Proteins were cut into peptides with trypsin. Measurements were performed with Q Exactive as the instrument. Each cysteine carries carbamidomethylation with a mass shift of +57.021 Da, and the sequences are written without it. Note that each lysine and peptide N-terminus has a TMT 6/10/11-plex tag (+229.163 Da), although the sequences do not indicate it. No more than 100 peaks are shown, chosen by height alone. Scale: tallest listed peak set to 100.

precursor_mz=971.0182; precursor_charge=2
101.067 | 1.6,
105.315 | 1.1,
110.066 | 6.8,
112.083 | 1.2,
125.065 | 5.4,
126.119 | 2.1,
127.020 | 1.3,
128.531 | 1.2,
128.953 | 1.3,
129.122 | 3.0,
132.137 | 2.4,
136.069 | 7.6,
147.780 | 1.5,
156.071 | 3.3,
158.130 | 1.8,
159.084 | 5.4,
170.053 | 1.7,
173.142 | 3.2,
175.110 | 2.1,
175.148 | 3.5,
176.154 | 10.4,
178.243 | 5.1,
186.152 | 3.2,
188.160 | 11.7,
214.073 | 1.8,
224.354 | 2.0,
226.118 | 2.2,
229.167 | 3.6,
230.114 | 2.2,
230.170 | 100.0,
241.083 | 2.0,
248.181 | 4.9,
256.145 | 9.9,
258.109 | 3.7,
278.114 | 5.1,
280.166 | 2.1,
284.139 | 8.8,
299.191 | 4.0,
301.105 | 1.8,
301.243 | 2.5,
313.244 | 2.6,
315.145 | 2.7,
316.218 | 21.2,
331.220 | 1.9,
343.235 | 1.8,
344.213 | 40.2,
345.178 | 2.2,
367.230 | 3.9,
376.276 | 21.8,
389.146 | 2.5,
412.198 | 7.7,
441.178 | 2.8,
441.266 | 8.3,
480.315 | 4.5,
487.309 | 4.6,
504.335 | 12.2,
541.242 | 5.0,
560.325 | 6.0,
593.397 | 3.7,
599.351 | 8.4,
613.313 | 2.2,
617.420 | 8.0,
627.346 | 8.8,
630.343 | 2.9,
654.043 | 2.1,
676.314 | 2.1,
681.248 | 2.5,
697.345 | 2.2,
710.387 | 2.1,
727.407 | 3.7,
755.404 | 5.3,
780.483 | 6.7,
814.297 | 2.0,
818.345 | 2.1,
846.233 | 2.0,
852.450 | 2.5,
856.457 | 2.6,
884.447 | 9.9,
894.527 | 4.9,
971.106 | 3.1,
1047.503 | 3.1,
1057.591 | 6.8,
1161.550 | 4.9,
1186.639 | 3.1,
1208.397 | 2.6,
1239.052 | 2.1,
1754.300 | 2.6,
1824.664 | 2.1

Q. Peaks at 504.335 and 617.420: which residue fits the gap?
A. Between the peaks lies a gap of 113.085, matching leucine or isoleucine (L/I), for which the residue mass is 113.084.

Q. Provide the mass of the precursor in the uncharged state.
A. With 1.00728 as the proton mass, (m/z − 1.00728) × 2 = 1940.022 Da.

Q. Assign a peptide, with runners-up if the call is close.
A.
1. NPWQEYNYLQK (0.99)

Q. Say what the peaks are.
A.
tag reporter 126.119
tag ion 230.170
a(1) 316.218
b(1) 344.213
y(1) 376.276
internal PWQ 412.198
internal YNY 441.178
b(2) 441.266
y(2)-NH3 487.309
y(2) 504.335
internal PWQE 541.242
a(3) 599.351
y(3) 617.420
b(3) 627.346
a(4) 727.407
b(4) 755.404
y(4) 780.483
internal PWQEYN 818.345
a(5) 856.457
b(5) 884.447
y(5) 894.527
b(6) 1047.503
y(6) 1057.591
b(7) 1161.550
y(7) 1186.639